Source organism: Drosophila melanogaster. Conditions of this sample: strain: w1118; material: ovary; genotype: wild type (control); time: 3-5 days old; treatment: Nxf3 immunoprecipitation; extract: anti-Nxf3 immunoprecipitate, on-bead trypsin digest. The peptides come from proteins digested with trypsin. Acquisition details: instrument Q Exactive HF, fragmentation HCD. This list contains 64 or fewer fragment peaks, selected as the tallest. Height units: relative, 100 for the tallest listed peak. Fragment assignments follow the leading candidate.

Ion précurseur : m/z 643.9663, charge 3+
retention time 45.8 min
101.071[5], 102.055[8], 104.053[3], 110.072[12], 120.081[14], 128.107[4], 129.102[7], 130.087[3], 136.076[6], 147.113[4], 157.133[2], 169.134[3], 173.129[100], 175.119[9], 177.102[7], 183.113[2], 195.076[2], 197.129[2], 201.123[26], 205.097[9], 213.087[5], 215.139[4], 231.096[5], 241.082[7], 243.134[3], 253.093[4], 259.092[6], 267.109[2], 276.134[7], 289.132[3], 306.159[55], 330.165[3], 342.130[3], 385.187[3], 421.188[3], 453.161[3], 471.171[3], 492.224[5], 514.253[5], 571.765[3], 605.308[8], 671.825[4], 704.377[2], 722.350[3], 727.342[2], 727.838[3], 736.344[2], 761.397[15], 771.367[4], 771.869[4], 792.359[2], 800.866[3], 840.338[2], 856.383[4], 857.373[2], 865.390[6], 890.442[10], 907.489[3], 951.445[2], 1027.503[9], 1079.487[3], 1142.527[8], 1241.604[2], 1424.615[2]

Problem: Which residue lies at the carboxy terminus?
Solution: Residue: arginine (R).

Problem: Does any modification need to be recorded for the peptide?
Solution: Yes, the peptide bears deamidation on N8.

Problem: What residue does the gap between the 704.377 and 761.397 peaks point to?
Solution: The residue matching the gap of 57.020 is glycine (G), residue mass 57.021.

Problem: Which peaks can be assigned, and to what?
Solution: 175.119 is y1 +R, 306.159 is y2 +M, 421.188 is y3 +D, 492.224 is y4 +A, 605.308 is y5 +L, 704.377 is y6 +V, 761.397 is y7 +G, 890.442 is y8 +E, 1027.503 is y9 +H, 514.253 is y9^2, 1142.527 is y10 +N[Deamidated], 571.765 is y10^2, 1241.604 is y11 +V, 671.825 is y12^2 +T, 736.344 is y13^2 +E, 800.866 is y14^2 +E, 865.390 is y15^2 +E, 201.123 is b2 +SL, 330.165 is b3 +E, 289.132 is y2-17, 727.342 is y13-18^2, 727.838 is y13-17^2, 792.359 is y14-17^2, 856.383 is y15-18^2, 183.113 is b2-18, 173.129 is a2, 213.087 is internal ET-18, 215.139 is internal LE-28, 231.096 is internal ET, 241.082 is internal EE-18, 243.134 is internal LE, 253.093 is internal N[Deamidated]H, 259.092 is internal EE, 267.109 is internal HE, 102.055 is immonium E, 104.053 is immonium M, 110.072 is immonium H

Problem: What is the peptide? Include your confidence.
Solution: SLEEETVN[Deamidated]HEGVLADMR, firm